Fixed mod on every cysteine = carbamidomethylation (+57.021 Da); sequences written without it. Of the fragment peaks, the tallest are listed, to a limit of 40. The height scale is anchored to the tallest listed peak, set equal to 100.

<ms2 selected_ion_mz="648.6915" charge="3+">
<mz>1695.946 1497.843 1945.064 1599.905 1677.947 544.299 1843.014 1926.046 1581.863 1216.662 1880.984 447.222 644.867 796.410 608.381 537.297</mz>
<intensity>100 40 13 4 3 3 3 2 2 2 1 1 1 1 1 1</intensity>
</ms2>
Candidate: TFPTPIAKPPVFTGK(+72.02)DR, probability 30%; else TFPTPIAK(+72.02)PPVFTGKDR, probability 5%
Precursor neutral mass: 1943.053 Da
Fragment annotation, taking the likeliest candidate:
1216.66 y10
1497.84 y13
1695.95 y15
1843.01 y16
447.22 b4
1581.86 y14-17
1677.95 y15-18
608.38 int. PTPIAK

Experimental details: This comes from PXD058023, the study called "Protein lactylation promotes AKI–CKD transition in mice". This sample is of Mus musculus origin. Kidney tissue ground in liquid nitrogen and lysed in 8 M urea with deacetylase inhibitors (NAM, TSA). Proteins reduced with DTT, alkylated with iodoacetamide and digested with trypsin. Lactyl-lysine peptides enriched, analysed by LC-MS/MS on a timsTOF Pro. Sample details: material: kidney. Cleaved with trypsin. Measured on timsTOF Pro. Charge deconvolution was applied to those fragments whose charge was readable.